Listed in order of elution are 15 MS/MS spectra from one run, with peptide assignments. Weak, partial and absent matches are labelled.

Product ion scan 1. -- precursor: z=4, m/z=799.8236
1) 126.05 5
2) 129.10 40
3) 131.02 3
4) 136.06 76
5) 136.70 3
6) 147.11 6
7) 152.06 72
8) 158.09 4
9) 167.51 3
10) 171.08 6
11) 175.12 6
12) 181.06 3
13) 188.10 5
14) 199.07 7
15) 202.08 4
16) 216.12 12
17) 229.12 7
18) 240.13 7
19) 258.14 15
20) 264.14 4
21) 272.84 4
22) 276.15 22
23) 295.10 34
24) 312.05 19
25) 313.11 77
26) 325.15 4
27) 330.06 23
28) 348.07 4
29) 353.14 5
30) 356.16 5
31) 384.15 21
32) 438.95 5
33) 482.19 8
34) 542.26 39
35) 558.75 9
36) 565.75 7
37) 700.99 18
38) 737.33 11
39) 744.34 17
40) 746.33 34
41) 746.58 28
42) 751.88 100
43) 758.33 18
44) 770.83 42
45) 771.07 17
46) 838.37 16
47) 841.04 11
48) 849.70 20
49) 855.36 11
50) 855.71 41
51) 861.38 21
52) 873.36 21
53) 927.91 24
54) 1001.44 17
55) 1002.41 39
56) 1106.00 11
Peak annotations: y1 147.11; y2 276.15; y4 542.26; y6 758.33; y7 873.36; y8 1002.41; y9^2 565.75; y1-18 129.10; y2-18 258.14; y7-18 855.36; y17-98^2 1001.44; b2-17 199.07; b3-17 313.11; b4-17 384.15; a2 188.10
Sequence: QSNAS(+79.97)SDVEVEEKETS(+79.97)VSKEDTDHEEK
Posterior probability: 0.25
Other contenders: QSNAS(+79.97)SDVEVEEKETSVS(+79.97)KEDTDHEEK (confidence 0.15); QSNASS(+79.97)DVEVEEKETS(+79.97)VSKEDTDHEEK (confidence 0.15); QSNASS(+79.97)DVEVEEKETSVS(+79.97)KEDTDHEEK (confidence 0.10)
These differ only in where the modification sits.

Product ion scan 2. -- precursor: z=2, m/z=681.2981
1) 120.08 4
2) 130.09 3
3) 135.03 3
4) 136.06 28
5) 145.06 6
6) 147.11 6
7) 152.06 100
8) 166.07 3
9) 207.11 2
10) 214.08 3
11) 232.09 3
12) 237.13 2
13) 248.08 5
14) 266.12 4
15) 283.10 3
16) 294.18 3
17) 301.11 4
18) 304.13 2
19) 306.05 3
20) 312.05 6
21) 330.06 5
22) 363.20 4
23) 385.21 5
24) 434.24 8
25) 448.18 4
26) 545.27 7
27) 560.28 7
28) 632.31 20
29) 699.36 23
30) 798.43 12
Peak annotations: y1 147.11; y2 294.18; b2 145.06; b3 232.09; y1-17 130.09; y3-98 363.20; y4-98 434.24; y6-98 699.36; y7-98 798.43; y10-98^2 560.28; b3-18 214.08; b4-18 301.11; b5-18 448.18; prec-98^2 632.31; F immonium 120.08
Sequence: SGSSFVHQAS(+79.97)FK
Posterior probability: 0.99
Other contenders: none close
Error: +0.3 ppm

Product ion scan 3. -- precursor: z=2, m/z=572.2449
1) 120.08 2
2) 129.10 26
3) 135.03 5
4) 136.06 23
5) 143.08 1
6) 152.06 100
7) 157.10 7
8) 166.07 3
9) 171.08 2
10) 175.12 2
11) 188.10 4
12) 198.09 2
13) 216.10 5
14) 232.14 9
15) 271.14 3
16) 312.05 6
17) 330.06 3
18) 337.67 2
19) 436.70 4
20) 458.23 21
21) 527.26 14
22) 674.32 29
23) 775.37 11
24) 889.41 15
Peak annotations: y1 175.12; y2 232.14; y4 458.23; b2 157.10; b3 271.14; y5-98 527.26; y6-98 674.32; y6-98^2 337.67; y7-98 775.37; y8-98 889.41; a2 129.10; int(NT-28) 188.10; int(NT-18) 198.09; int(NT) 216.10; F immonium 120.08
Sequence: GVNTFS(+79.97)PEGR
Posterior probability: 0.99
Other contenders: none close
Error: -0.4 ppm

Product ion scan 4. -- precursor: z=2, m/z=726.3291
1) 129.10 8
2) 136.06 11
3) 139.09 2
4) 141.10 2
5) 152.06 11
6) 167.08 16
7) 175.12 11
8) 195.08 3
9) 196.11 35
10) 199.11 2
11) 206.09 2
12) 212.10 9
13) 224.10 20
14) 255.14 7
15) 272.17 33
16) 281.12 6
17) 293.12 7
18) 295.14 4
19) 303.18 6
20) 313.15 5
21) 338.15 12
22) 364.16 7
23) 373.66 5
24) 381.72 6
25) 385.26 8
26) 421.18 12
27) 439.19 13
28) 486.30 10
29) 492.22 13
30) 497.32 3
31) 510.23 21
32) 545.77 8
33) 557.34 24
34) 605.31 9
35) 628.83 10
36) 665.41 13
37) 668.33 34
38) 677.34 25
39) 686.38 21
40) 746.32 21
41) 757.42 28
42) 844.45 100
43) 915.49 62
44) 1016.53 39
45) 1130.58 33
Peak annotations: y1 175.12; y2 272.17; y3 385.26; y4 486.30; y5 557.34; y6 686.38; y7 757.42; y8 844.45; y9 915.49; y10 1016.53; y11 1130.58; y2-17 255.14; y12-18^2 605.31; b3-98 224.10; b4-98 338.15; b5-98 439.19; b6-98 510.23; prec-98^2 677.34; int(PN) 212.10; int(PNT-18) 295.14; int(PNT) 313.15
Sequence: GS(+79.97)PNTASAEATLPR
Posterior probability: 0.99
Other contenders: none close
Error: -1.2 ppm | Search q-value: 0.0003

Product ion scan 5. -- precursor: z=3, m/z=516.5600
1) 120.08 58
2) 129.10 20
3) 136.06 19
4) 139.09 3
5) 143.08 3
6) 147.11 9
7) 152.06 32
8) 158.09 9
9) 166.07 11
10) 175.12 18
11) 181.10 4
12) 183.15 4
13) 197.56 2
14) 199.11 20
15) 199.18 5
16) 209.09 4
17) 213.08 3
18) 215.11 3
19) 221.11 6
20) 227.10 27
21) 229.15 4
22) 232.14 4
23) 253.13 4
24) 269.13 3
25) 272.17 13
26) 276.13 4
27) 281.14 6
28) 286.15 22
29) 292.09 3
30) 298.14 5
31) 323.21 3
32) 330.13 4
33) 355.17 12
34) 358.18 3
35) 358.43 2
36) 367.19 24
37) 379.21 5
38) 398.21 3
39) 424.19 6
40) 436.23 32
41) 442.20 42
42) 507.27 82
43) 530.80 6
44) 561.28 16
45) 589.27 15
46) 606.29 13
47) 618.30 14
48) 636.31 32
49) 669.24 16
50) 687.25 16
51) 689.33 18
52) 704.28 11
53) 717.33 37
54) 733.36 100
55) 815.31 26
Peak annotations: y1 175.12; y2 232.14; y3 379.21; y4 436.23; y5 507.27; y6 636.31; y7 733.36; y7^2 367.19; b2 286.15; b5 687.25; b6 815.31; y1-17 158.09; y2-17 215.11; y6-18 618.30; y7-18^2 358.18; b3-98 355.17; b4-98 442.20; b5-98 589.27; b5-18 669.24; b6-98 717.33; int(PE-28) 199.11; int(PE-18) 209.09; int(PE) 227.10; int(FQ) 276.13; int(PEA) 298.14; F immonium 120.08
Sequence: RES(+79.97)SFQPEAGFGR
Posterior probability: 0.85
Other contenders: RESS(+79.97)FQPEAGFGR (confidence 0.15)
These differ only in where the modification sits.
Error: +1.0 ppm | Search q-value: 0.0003

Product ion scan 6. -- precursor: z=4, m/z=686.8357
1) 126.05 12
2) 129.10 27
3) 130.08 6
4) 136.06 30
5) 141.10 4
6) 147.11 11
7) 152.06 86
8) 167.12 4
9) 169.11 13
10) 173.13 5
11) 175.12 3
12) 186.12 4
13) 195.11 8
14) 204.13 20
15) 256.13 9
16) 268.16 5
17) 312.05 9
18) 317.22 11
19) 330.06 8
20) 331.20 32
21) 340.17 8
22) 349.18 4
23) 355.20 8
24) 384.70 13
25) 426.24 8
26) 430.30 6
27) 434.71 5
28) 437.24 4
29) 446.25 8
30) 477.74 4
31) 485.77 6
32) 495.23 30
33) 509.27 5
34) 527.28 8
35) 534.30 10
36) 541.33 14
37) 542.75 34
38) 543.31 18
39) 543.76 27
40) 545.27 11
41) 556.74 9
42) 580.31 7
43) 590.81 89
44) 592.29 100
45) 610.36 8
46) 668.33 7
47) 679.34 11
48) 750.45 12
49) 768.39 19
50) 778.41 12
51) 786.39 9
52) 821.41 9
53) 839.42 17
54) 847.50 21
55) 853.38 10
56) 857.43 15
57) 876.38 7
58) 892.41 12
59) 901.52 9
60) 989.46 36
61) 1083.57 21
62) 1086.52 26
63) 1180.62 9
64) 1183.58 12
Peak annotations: y1 147.11; y2 204.13; y3 317.22; y4 430.30; y8 901.52; b6 610.36; y1-18 129.10; y1-17 130.08; y2-18 186.12; y9-98^2 485.77
Sequence: KPVGEVHSQFSTGHANS(+79.97)PC(+57.02)TIIIGK
Posterior probability: 0.60
Other contenders: KPVGEVHS(+79.97)QFSTGHANSPC(+57.02)TIIIGK (confidence 0.20)
These differ only in where the modification sits.

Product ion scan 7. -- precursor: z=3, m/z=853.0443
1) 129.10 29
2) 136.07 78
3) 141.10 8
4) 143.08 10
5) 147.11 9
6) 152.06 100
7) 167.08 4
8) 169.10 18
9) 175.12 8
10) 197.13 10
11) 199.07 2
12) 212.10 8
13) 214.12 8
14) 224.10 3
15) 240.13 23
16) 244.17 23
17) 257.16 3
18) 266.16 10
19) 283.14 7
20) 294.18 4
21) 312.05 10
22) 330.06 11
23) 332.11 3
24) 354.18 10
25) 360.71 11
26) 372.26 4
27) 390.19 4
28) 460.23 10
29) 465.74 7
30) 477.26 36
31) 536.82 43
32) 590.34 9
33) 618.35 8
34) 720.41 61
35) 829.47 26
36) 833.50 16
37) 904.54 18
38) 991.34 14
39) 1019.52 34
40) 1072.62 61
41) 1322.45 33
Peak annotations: y1 147.11; y2 244.17; y3 372.26; y6 720.41; y6^2 360.71; y7 833.50; y8 904.54; y10 1072.62; y10^2 536.82; y11^2 618.35; b2 197.13; b8 991.34; b11 1322.45; y1-18 129.10; int(PAA) 240.13; int(DSE) 332.11; int(PNHK) 477.26
Sequence: VPSY(+79.97)DSFDSEDYPAALPNHKPK
Posterior probability: 0.45
Other contenders: VPS(+79.97)YDSFDSEDYPAALPNHKPK (confidence 0.25); VPSYDS(+79.97)FDSEDYPAALPNHKPK (confidence 0.15)
These differ only in where the modification sits.

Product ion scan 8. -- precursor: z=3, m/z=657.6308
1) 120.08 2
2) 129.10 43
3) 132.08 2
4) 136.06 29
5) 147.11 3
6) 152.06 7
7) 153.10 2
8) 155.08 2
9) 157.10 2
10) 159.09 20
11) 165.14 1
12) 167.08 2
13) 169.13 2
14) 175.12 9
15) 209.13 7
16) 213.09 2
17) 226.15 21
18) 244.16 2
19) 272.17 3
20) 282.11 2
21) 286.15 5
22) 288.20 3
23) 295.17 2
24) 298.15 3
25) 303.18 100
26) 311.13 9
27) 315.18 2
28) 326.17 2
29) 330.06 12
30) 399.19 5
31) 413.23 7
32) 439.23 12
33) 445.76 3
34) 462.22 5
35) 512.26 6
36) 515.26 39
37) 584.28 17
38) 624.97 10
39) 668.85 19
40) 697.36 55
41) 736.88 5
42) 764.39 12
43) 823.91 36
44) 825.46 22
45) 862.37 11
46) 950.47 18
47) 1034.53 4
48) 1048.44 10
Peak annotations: y1 175.12; y2 303.18; y4 515.26; y7^2 462.22; b2 226.15; b3^2 157.10; b8 862.37; b9 1048.44; y2-17 286.15; y5-98 584.28; y6-98 697.36; y7-98 825.46; y7-98^2 413.23; y11-98^2 668.85; b2-17 209.13; b3-18 295.17; b5-98 439.23; b8-98 764.39; b9-98 950.47; prec-98^3 624.97; int(PD) 213.09; int(WK) 315.18; int(PDL) 326.17; W immonium 159.09
Sequence: KPSGS(+79.97)PDLWKLS(+79.97)PDQR
Posterior probability: 0.60
Other contenders: KPS(+79.97)GSPDLWKLS(+79.97)PDQR (confidence 0.35)
These differ only in where the modification sits.

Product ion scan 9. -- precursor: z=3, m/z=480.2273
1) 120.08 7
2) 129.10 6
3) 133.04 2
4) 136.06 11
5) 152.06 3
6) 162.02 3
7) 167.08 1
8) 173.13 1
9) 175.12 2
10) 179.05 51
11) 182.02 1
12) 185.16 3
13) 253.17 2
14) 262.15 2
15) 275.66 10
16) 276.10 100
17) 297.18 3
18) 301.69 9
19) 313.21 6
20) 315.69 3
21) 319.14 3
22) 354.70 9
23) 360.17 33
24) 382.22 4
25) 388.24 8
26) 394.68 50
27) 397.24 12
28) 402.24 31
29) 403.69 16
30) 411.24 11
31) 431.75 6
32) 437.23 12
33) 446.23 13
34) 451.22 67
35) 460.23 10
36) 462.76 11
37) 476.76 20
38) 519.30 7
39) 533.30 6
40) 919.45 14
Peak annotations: y1 179.05; y2 276.10; b2 313.21; b6^2 360.17; b7^2 403.69; b8 919.45; b8^2 460.23; b5-98^2 275.66; b7-98^2 354.70; b7-18^2 394.68; b8-98^2 411.24; b8-18^2 451.22; b9-98^2 476.76; b10-98^2 533.30; C(cam) immonium 133.04
Sequence: RRPS(+79.97)AASLMLPC(+57.02)
Posterior probability: 0.98
Other contenders: none close
Error: -1.5 ppm | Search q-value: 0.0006

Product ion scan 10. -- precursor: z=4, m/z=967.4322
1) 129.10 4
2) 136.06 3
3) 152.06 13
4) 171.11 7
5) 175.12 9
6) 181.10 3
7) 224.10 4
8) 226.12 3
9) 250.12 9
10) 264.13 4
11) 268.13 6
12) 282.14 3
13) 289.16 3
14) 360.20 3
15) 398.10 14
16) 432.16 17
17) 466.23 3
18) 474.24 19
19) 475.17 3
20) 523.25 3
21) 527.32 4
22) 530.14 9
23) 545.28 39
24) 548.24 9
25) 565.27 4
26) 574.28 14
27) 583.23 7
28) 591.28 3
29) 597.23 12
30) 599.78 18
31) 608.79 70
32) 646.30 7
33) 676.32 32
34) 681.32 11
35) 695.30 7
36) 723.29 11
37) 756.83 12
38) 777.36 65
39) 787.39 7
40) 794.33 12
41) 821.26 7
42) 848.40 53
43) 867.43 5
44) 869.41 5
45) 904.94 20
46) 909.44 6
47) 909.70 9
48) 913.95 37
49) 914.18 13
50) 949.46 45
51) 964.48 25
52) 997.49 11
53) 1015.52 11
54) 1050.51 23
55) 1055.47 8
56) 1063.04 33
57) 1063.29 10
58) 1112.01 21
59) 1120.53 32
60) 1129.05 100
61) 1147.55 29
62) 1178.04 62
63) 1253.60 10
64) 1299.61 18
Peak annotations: y1 175.12; y2 289.16; y3 360.20; y4 474.24; y5 545.28; y6 676.32; y7 777.36; y8 848.40; y9 949.46; y10 1050.51; y11 1147.55; y11^2 574.28; y14^2 756.83; b4 530.14; b7 821.26; b9^2 475.17; b11^2 597.23; b13^2 695.30; b22^2 1178.04; y9-18^2 466.23; y11-18^2 565.27; y12-98^2 608.79; b4-98 432.16; b7-98 723.29; b8-98 794.33; b11-98^2 548.24; b13-98^2 646.30; b20-18^2 1055.47; b21-18^2 1112.01; b22-98^2 1129.05; int(AGP) 226.12
Sequence: (-17.03)-QHS(+79.97)NPGHAGPFPVVSVHNTTINPTS(+79.97)PTTATMANANR
Posterior probability: 0.95
Other contenders: none close
Error: -0.9 ppm

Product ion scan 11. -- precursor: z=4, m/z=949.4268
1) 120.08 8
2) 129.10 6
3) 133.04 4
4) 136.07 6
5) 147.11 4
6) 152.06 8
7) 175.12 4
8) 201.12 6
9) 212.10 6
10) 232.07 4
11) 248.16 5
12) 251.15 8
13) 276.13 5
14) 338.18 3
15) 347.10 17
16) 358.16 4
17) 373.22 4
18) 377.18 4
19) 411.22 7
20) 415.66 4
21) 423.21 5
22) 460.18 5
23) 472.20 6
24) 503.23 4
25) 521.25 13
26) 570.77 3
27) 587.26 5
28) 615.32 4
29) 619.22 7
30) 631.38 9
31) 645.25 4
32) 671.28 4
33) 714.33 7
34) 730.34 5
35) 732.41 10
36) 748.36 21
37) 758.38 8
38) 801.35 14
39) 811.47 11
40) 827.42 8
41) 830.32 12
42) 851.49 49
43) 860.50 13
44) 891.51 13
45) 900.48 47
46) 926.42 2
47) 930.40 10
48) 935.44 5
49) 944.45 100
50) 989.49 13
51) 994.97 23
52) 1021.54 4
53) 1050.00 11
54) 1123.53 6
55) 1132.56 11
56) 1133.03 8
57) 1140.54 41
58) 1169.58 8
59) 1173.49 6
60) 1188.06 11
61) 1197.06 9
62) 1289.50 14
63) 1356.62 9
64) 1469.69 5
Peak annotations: y1 147.11; y2 248.16; y3 411.22; y6 714.33; y7 801.35; y8 930.40; y10 1140.54; y10^2 570.77; y12 1356.62; y13 1469.69; y17^2 944.45; y18^2 994.97; y21^2 1197.06; b2 251.15; b3 338.18; b5 619.22; b7 830.32; b7^2 415.66; b8^2 472.20; b11 1289.50; b11^2 645.25; y1-18 129.10; y17-18^2 935.44; y19-18^2 1050.00; y21-18^2 1188.06; b5-98 521.25; b8-98^2 423.21; b9-98^2 503.23; int(NP) 212.10; int(C(+57.02)A) 232.07; int(FQ) 276.13; int(C(+57.02)AD) 347.10; int(DIE) 358.16; int(FQT) 377.18; int(LC(+57.02)AD) 460.18; int(PNLC(+57.02)AD) 671.28; F immonium 120.08; C(cam) immonium 133.04
Sequence: LHSS(+79.97)NPNLC(+57.02)ADIEFQTPPSHLTDPLESSTDYTK
Posterior probability: 0.85
Other contenders: LHS(+79.97)SNPNLC(+57.02)ADIEFQTPPSHLTDPLESSTDYTK (confidence 0.15)
These differ only in where the modification sits.
Error: -1.0 ppm | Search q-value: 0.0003

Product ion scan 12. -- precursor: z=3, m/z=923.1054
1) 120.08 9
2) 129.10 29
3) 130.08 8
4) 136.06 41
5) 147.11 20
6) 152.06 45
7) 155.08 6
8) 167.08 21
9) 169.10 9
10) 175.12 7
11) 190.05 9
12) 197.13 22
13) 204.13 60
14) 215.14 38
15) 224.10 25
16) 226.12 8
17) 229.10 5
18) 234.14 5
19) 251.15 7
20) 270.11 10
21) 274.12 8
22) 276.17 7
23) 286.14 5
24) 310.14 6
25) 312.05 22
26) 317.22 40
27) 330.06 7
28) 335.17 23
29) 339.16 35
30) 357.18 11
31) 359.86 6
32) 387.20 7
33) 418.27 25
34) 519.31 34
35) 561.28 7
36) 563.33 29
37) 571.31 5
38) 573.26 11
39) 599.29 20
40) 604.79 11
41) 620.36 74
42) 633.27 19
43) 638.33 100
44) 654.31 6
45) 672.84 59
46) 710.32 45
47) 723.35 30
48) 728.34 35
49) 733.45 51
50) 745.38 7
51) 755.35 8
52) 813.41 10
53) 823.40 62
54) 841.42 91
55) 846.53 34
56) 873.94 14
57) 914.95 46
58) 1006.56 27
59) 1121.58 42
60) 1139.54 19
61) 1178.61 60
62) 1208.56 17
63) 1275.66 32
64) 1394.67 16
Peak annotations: y1 147.11; y2 204.13; y3 317.22; y4 418.27; y5 519.31; y6 620.36; y7 733.45; y8 846.53; y9 1006.56; y10 1121.58; y11 1178.61; y12 1275.66; y12^2 638.33; b3 357.18; b6 728.34; b7 841.42; b10 1139.54; y1-18 129.10; y1-17 130.08; y13-98^2 672.84; y18-98^2 914.95; b5-18 573.26; b6-18 710.32; b7-18 823.40; b11-18 1208.56; b11-18^2 604.79; b13-98 1394.67; a2 215.14; int(PG) 155.08; int(HL) 251.15; int(PGD) 270.11; int(C(+57.02)L) 274.12; int(C(+57.02)LL) 387.20; F immonium 120.08
Sequence: ELNFSHLPSNSVS(+79.97)PGDC(+57.02)LLTTTLGK
Posterior probability: 0.75
Other contenders: ELNFSHLPSNS(+79.97)VSPGDC(+57.02)LLTTTLGK (confidence 0.20)
These differ only in where the modification sits.

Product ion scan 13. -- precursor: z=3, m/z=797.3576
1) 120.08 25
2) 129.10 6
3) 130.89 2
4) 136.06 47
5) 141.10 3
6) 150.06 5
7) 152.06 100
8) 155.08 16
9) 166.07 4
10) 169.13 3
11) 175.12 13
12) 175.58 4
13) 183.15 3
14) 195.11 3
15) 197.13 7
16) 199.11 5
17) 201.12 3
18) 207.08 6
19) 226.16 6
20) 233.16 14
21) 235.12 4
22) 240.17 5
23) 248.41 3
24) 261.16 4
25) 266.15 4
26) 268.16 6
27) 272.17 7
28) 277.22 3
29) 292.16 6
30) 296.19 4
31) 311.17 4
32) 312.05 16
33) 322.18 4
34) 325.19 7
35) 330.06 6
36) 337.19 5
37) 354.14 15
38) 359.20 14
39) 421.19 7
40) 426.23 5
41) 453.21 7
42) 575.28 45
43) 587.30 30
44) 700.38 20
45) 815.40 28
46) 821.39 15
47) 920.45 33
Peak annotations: y1 175.12; y2 272.17; y3 359.20; y5 587.30; y6 700.38; y7 815.40; b2 261.16; b3 421.19; b8 920.45; a2 233.16; F immonium 120.08
Sequence: FIC(+57.02)VTPTTC(+57.02)SNT(+79.97)IDLPMSPR
Posterior probability: 0.35
Other contenders: FIC(+57.02)VTPTTC(+57.02)S(+79.97)NTIDLPMSPR (confidence 0.25); FIC(+57.02)VT(+79.97)PTTC(+57.02)SNTIDLPMSPR (confidence 0.20)
These differ only in where the modification sits.

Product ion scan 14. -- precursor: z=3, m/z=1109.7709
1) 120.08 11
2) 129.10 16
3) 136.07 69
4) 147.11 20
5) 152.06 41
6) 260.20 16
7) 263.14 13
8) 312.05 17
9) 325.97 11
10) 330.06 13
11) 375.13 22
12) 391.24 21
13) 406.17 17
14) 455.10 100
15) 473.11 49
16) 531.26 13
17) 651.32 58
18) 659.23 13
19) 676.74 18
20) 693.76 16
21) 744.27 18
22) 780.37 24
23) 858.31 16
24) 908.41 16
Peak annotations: y1 147.11; y2 260.20; y3 391.24; y5 651.32; y6 780.37; b6 744.27; b7 858.31; y1-18 129.10; int(YV) 263.14
Sequence: HLS(+79.97)PNDNENDTSYVIES(+79.97)DEDLEMEMLK
Posterior probability: 0.40
Other contenders: HLS(+79.97)PNDNENDTS(+79.97)YVIESDEDLEMEMLK (confidence 0.25); HLS(+79.97)PNDNENDT(+79.97)SYVIESDEDLEMEMLK (confidence 0.15); HLS(+79.97)PNDNENDTSY(+79.97)VIESDEDLEMEMLK (confidence 0.10)
These differ only in where the modification sits.

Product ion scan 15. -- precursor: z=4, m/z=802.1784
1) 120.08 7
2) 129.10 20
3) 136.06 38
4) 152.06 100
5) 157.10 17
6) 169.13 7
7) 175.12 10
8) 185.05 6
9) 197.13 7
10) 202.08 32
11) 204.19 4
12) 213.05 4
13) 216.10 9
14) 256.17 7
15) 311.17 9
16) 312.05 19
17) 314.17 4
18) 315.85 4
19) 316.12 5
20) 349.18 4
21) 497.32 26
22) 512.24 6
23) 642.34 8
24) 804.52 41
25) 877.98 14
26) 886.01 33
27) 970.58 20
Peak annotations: y1 175.12; y4 497.32; y7 804.52; y11^2 642.34; y16^2 877.98; b2 202.08; b3 316.12; b5 512.24; y9-98 970.58; y17-98^2 886.01; b2-17 185.05; int(PV-28) 169.13; int(PV) 197.13; int(SQ) 216.10; int(NPV) 311.17; int(IAE) 314.17
Sequence: NSNPVIAELSQAINSGTLLSKPS(+79.97)PPLPPKR
Posterior probability: 0.85
Other contenders: none close
Error: -2.0 ppm

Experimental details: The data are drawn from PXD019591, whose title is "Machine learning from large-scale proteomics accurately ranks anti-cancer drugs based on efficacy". Sample from Homo sapiens. Proteomic and phosphoproteomic profiling of a panel of AML, esophageal and hepatocellular carcinoma cell lines, each grown in three independent cultures, to train a machine learning model that ranks anti-cancer drugs by efficacy. Runs are basal profiles without drug treatment. Digestion enzyme: trypsin. Recorded on Q Exactive Plus.